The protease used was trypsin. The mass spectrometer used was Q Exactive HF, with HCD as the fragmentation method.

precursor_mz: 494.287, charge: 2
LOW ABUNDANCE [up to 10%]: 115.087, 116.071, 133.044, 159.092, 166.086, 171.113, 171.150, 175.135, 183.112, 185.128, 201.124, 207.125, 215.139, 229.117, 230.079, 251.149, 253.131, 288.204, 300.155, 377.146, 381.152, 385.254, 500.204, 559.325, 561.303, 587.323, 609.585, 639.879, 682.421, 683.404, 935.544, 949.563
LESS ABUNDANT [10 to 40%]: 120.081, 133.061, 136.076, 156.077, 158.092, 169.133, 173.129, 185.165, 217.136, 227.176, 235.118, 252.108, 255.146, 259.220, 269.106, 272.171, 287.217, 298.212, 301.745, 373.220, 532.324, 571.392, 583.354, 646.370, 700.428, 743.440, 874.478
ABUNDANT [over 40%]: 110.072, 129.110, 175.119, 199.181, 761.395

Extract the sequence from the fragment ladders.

The precursor is at m/z 494.287, its charge is 2+, and its neutral mass is 986.559 Da.

From a start of water plus a proton (19.018), the y ions read from the C-terminal end:
y1 175.119: +156.101 = R
y2 272.171: +97.052 = P
y3 385.254: +113.083 = L/I
y4 532.324: +147.070 = F
y5 646.370: +114.046 = N
y6 761.395: +115.025 = D
y7 874.478: +113.083 = L/I
From the final y ion to the whole peptide (MH+): 113.09 = L/I

Peptide match IIDNFIPR; calc. mass 986.555 Da. The ladders do not distinguish L from I.

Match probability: 98%
Peak assignments:
m/z 175.119: y1
m/z 272.171: y2
m/z 385.254: y3
m/z 532.324: y4
m/z 646.370: y5
m/z 761.395: y6
m/z 874.478: y7
m/z 227.176: b2
m/z 158.092: y1-NH3
m/z 255.146: y2-NH3
m/z 199.181: a2
m/z 377.146: int. DNF
m/z 120.081: imm F